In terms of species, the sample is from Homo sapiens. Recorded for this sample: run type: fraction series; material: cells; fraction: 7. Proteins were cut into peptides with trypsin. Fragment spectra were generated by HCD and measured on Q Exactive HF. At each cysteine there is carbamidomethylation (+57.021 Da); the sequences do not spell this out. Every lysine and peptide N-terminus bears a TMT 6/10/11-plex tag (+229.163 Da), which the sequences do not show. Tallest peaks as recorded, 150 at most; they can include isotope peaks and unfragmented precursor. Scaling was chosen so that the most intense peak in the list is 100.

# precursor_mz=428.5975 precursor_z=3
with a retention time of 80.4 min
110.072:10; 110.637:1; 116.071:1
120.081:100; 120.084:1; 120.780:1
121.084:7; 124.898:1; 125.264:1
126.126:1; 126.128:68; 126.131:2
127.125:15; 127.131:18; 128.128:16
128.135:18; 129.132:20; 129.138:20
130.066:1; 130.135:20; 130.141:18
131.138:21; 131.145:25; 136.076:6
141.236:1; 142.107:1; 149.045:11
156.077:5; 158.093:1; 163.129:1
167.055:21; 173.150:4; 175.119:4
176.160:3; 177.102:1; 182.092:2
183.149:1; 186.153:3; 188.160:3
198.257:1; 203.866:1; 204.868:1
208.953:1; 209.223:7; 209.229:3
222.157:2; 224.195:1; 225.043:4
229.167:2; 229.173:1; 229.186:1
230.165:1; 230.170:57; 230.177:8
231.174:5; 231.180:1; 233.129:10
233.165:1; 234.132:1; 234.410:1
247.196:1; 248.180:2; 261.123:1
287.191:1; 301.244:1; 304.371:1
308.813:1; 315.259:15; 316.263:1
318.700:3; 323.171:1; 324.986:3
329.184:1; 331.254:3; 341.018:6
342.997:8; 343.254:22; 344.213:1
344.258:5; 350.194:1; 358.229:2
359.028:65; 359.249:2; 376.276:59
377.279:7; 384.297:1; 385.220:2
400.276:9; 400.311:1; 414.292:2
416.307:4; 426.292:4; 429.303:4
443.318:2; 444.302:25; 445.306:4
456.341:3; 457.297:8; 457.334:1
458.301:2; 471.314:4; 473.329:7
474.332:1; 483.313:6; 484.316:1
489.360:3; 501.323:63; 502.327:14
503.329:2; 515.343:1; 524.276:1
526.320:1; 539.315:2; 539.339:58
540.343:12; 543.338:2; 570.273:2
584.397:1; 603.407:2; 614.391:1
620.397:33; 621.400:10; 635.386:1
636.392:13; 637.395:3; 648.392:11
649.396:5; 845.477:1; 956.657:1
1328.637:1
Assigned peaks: y1 +K 376.276; y2 +Y 539.339; y3 +P 636.392; y3++ 318.700; b1 +L 343.254; b2 +T 444.302; b3 +G 501.323; b4 +F 648.392; y1-NH3 359.249; b2-H2O 426.292; b3-H2O 483.313; a1 315.259; a2 416.307; a3 473.329; a4 620.397; internal PY-CO 233.129; internal PY 261.123; Imm-F 120.081; Imm-Y 136.076; tag ion 230.170; tag reporter 126.126; tag reporter 126.128; tag reporter 126.131; tag reporter 127.125; tag reporter 127.131; tag reporter 128.128; tag reporter 128.135; tag reporter 129.132; tag reporter 129.138; tag reporter 130.135; tag reporter 130.141; tag reporter 131.138; tag reporter 131.145; Imm-F 13C 121.084; tag ion 13C 231.174; internal PY-CO 13C 234.132; a1 13C 316.263; b1 13C 344.258; y1 13C 377.279; b2 13C 445.306; a3 13C 474.332; b3-H2O 13C 484.316; b3 13C 502.327; b3 13C2 503.329; y2 13C 540.343; a4 13C 621.400; y3 13C 637.395; b4 13C 649.396
Proposed sequence: LTGFPYK
Est. probability: 0.98
PTMs: only the fixed ones
Molecular formula: C57[13C]8H100N10[15N]2O14
Calculated monoisotopic mass: 1282.7691 Da
Cleavages seen: 6 of 6
Protein: Ribosome biogenesis protein BMS1 homolog (BMS1, Q14692)
Location: 1029-1035